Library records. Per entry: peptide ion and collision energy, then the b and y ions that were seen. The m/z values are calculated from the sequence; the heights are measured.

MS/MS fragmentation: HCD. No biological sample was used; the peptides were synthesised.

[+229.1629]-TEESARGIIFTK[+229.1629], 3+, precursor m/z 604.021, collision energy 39
312.700 5 y3^2
331.218 12 b1
376.276 69 y1
452.240 38 b6^2
460.260 27 b2
477.323 70 y2
480.751 20 b7^2
532.345 3 y7^2
537.293 13 b8^2
567.863 4 y8^2
593.835 10 b9^2
611.379 36 y9^2
624.392 100 y3
667.369 11 b10^2
675.901 25 y10^2
676.335 14 b4
717.893 9 b11^2
737.476 42 y4
740.422 16 y11^2
747.372 19 b5
850.560 8 y5
903.473 4 b6
907.581 27 y6

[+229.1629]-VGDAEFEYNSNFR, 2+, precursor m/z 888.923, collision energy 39
175.119 48 y1
322.187 18 y2
329.239 43 b1
386.260 15 b2
436.230 9 y3
501.287 100 b3
523.262 13 y4
572.324 18 b4
603.265 5 y9^2
637.305 7 y5
701.367 49 b5
800.369 26 y6
848.435 20 b6
929.411 6 y7
977.478 33 b7
1076.480 14 y8
1140.541 7 b8
1205.522 3 y9
1254.584 3 b9
1276.559 30 y10
1391.586 2 y11
1448.608 8 y12

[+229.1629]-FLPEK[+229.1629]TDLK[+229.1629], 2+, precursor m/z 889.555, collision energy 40
376.276 22 y1
377.239 100 b1
489.360 52 y2
490.323 46 b2
531.850 6 y5^2
587.375 3 b3
596.371 1 y6^2
604.387 9 y3
644.897 21 y7^2
645.379 15 b7^2
701.440 7 y8^2
705.434 11 y4
716.418 9 b4
1062.692 9 y5
1073.676 6 b5
1174.724 4 b6
1191.735 5 y6
1288.788 37 y7
1289.751 31 b7
1401.872 6 y8

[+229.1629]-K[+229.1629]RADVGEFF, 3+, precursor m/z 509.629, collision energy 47
166.086 94 y1
294.218 6 b1^2
313.155 9 y2
372.268 10 b2^2
407.787 8 b3^2
465.300 100 b4^2
514.834 9 b5^2
543.345 17 b6^2
587.428 2 b1
607.867 7 b7^2

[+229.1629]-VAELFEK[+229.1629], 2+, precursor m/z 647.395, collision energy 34
329.239 78 b1
376.276 100 y1
400.276 34 b2
505.318 29 y2
529.318 71 b3
642.402 60 b4
652.387 48 y3
765.471 32 y4
789.471 24 b5
894.513 32 y5
918.513 21 b6
965.551 62 y6

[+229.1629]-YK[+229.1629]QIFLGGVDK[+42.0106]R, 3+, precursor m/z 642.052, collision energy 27
175.119 2 y1
345.224 64 y2
375.749 1 b2^2
393.234 1 b1
439.779 4 b3^2
496.321 14 b4^2
569.855 16 b5^2
616.341 2 y5
626.397 20 b6^2
654.908 5 b7^2
673.363 9 y6
683.418 3 b8^2
732.953 3 b9^2
766.462 2 y11^2
786.447 5 y7
790.466 100 b10^2
875.519 3 b11^2
933.515 6 y8

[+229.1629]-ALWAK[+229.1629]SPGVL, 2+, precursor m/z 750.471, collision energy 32
301.207 28 b1
385.245 17 y4
414.291 35 b2
472.277 4 y5
514.836 30 b5^2
558.352 65 b6^2
600.371 22 b3
606.879 3 b7^2
635.390 38 b8^2
671.408 28 b4
684.924 100 b9^2
829.534 14 y6
900.572 20 y7
1028.666 8 b5
1086.651 21 y8
1115.698 12 b6
1199.735 15 y9

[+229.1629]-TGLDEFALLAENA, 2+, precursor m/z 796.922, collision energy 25
204.098 28 y2
333.140 14 y3
404.178 13 y4
517.262 6 y5
616.350 5 b4
745.393 9 b5
892.461 15 b6
963.498 82 b7
1076.583 100 b8
1189.667 41 b9
1260.704 24 b10
1389.746 15 b11

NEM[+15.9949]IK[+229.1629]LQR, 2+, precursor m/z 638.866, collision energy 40
175.119 100 y1
244.093 27 b2
303.178 9 y2
391.128 11 b3
416.262 9 y3
443.805 10 y5^2
517.323 4 y6^2
773.519 9 y4